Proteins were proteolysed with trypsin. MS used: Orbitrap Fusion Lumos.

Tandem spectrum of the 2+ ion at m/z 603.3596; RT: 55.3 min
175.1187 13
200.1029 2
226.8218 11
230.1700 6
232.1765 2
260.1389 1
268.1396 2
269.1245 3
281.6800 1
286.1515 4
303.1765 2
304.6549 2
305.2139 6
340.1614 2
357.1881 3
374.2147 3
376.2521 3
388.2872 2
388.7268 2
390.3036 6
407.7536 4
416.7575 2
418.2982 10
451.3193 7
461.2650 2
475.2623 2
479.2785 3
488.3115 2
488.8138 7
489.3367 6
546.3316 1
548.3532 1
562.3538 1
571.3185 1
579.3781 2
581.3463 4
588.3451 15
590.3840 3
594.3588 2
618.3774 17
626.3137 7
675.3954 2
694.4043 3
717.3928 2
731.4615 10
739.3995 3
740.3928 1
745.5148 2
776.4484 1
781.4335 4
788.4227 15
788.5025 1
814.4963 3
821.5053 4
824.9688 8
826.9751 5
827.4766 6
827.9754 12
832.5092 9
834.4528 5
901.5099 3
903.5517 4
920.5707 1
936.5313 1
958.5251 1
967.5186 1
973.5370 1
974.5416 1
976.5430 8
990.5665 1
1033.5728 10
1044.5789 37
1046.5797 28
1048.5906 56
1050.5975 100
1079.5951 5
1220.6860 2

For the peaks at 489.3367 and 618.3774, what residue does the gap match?
The gap comes to 129.0407. The residue that fits is glutamate (E), residue mass 129.0426.

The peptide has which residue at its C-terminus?
R, that is, arginine.

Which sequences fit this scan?
[TMTpro]-IAELTAQR (0.99)

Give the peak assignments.
175.1187 → y1
286.1515 → y2-NH3
303.1765 → y2
305.2139 → whole tag
357.1881 → y3-NH3
374.2147 → y3
390.3036 → a1
418.2982 → b1
475.2623 → y4
489.3367 → b2
571.3185 → y5-NH3
588.3451 → y5
590.3840 → a3
594.3588 → p-H2O^2
618.3774 → b3
717.3928 → y6
731.4615 → b4
788.4227 → y7
814.4963 → b5-H2O
832.5092 → b5
903.5517 → b6

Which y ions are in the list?
y1, y2, y3, y4, y5, y6 and y7.

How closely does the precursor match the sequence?
Referenced to the computed m/z of 603.3623, the error is -4.5 ppm.

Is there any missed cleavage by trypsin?
No, none.

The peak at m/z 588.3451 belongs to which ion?
You are looking at y5 at m/z 588.3451, which corresponds to the last 5 residues (LTAQR), charge 1+.